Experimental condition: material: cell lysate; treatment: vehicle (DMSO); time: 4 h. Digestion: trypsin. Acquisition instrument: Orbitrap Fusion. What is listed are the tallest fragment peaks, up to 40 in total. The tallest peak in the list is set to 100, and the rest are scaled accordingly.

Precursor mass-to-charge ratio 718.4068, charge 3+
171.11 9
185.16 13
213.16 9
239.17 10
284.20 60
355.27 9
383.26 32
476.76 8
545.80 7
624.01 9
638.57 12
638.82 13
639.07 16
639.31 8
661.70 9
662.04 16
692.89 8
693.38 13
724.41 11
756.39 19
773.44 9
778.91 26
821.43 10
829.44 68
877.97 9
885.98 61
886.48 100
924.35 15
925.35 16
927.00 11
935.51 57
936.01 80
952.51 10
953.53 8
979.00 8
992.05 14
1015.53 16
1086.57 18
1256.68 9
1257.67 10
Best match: GLIVITGDKGLAGAYNHNVLK
Match probability: 99%
Modifications: none | Chemical formula: C97H161N27O28 | Calculated mass: 2152.2004 Da | Share of listed intensity explained: 79% | Backbone bonds with an ion: 10 of 20 | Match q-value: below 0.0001
Annotated peaks:
mz,ion
171.11,b_2+
185.16,int(IV-CO)
213.16,int(IV)
284.20,b_3+
355.27,a_4+
383.26,b_4+
624.01,y_18+++
661.70,y_19+++
662.04,y_19+++ isotope
692.89,y_13++
693.38,y_13++ isotope
724.41,y_6+
778.91,y_15++
829.44,y_16++
885.98,y_17++
886.48,y_17++ isotope
927.00,y_18-NH3++
935.51,y_18++
936.01,y_18++ isotope
992.05,y_19++
1015.53,y_9+
1086.57,y_10+
1256.68,y_12+
1257.67,y_12+ isotope